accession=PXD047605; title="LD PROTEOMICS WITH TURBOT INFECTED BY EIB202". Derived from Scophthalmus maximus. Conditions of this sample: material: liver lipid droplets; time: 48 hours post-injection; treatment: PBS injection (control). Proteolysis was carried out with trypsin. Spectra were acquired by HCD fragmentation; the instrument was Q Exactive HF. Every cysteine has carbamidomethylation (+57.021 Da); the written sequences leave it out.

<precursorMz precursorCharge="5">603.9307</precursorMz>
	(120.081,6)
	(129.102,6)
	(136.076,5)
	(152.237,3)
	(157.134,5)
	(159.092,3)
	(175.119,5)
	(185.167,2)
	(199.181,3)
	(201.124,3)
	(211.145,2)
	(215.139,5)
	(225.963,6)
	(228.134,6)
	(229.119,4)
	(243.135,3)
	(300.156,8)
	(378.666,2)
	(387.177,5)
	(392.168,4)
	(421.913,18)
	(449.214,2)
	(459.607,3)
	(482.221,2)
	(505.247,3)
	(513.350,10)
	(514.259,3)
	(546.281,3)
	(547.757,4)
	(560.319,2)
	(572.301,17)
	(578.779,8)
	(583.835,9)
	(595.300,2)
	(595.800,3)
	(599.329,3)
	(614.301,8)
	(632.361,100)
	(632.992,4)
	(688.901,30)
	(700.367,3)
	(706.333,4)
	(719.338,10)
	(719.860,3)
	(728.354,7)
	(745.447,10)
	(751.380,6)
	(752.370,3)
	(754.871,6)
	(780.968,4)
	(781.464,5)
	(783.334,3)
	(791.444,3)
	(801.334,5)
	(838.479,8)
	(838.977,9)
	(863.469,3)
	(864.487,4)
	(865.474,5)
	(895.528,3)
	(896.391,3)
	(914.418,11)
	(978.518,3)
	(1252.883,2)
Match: KDGN[Ammonia-loss]GSGTTLLEALDAILPPSRPTDKPLR
Estimated probability: 0.35
Precursor neutral mass: 3014.617 Da
Labelled peaks: 175.119 y1 | 201.124 internal LD-CO | 211.145 internal LP | 215.139 internal TL | 229.119 internal LD | 243.135 internal LE | 300.156 internal ALD | 392.168 b9-H2O^2 | 421.913 y11^3 | 459.607 y12^3 | 505.247 b11-H2O^2 | 513.350 y4 | 514.259 b11^2 | 578.779 b12^2 | 583.835 y10^2 | 614.301 b13^2 | 632.361 y11^2 | 688.901 y12^2 | 719.338 b15-H2O^2 | 728.354 b15^2 | 745.447 y13^2 | 754.871 b16-H2O^2 | 780.968 y14^2 | 781.464 y14^2 iso1 | 783.334 b9-H2O | 801.334 b9 | 838.479 y15^2 | 838.977 y15^2 iso1 | 914.418 b10